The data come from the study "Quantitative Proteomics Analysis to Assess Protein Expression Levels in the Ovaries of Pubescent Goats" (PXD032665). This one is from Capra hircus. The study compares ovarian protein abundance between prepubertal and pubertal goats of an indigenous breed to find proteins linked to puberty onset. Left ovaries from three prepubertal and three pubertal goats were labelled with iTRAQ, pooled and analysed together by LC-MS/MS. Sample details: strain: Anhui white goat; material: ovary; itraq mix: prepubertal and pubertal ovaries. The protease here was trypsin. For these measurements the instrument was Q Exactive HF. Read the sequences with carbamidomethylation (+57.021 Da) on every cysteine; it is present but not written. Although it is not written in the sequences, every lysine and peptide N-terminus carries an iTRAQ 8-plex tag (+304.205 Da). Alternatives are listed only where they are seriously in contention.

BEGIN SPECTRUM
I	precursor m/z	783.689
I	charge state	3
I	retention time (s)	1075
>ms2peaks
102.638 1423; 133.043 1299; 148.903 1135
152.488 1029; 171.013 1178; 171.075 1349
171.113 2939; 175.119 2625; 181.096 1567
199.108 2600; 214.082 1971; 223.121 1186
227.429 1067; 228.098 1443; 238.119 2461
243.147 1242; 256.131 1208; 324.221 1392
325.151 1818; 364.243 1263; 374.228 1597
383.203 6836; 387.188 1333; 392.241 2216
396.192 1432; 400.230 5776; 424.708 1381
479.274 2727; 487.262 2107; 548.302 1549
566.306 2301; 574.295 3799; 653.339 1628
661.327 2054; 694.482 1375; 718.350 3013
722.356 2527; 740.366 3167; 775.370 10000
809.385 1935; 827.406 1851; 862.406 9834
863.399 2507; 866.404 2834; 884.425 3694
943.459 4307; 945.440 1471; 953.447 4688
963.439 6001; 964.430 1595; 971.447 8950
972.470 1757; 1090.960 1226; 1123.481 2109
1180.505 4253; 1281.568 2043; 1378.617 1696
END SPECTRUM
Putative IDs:
* SSSSSSGSPTGCTSGGSSSPGAR | 0.99
Chemical formula: C82[13C]7H149N30[15N]O41S
Protein: Aspartyl/asparaginyl beta-hydroxylase (ASPH, A0A452GAT4)
Taxon: Capra hircus
Neutral mass: 2348.045 Da
Specificity: one end was not made by the enzyme
Peak annotations: 175.119 = y1 | 400.230 = y4 | 487.262 = y5 | 574.295 = y6 | 661.327 = y7 | 718.350 = y8 | 775.370 = y9 | 862.406 = y10 | 963.439 = y11 | 1123.481 = y12 | 1180.505 = y13 | 1281.568 = y14 | 1378.617 = y15 | 392.241 = b1 | 479.274 = b2 | 566.306 = b3 | 653.339 = b4 | 740.366 = b5 | 827.406 = b6 | 884.425 = b7 | 971.447 = b8 | 383.203 = y4-NH3 | 945.440 = y11-H2O | 548.302 = b3-H2O | 722.356 = b5-H2O | 809.385 = b6-H2O | 866.404 = b7-H2O | 953.447 = b8-H2O | 364.243 = a1 | 943.459 = a8 | 171.113 = internal PT-CO | 181.096 = internal PT-H2O | 199.108 = internal PT | 238.119 = internal PTG-H2O | 256.131 = internal PTG | 133.043 = Imm-C(cam)